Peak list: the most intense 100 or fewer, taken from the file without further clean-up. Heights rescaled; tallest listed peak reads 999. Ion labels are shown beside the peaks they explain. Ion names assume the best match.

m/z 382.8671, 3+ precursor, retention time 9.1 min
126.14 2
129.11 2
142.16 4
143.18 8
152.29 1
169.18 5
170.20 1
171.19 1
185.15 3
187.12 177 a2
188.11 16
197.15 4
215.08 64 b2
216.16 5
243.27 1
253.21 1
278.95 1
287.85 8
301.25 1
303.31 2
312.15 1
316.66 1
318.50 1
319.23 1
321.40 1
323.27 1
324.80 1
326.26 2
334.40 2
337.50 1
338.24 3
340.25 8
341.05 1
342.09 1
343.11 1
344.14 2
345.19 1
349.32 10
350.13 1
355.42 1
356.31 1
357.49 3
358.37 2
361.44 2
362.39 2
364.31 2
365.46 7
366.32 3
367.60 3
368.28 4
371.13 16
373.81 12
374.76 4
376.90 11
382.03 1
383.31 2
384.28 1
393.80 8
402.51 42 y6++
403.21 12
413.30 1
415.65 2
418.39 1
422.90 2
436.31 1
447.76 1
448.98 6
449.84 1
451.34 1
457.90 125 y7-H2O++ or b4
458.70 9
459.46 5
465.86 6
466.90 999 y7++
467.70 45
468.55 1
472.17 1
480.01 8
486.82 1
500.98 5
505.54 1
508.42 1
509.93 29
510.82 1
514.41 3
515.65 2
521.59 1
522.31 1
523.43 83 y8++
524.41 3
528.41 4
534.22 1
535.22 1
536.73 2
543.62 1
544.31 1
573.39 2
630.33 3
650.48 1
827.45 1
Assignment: TIENDRDRK
Confidence: 0.99
Next best: none in contention
Modifications: none | Molecular formula: C45H79N17O18 | Calculated mass: 1145.5789 Da | Share of listed intensity explained: 81% | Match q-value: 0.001 | Measured neutral mass: 1145.579 Da

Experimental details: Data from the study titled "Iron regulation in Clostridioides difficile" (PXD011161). The sample was sourced from Clostridioides difficile 050-P50-2011. Sample details: material: cells (cytoplasmic proteome); genotype: wild type; treatment: low iron; dose: 0.2 µM iron; time: exponential growth phase; medium: Clostridium difficile minimal medium (CDMM). Protein digestion was performed with trypsin. The fragmentation method was CID, and the measurements were made on LTQ Orbitrap Elite. Fragments were measured at unit resolution, so match them within 0.5 m/z.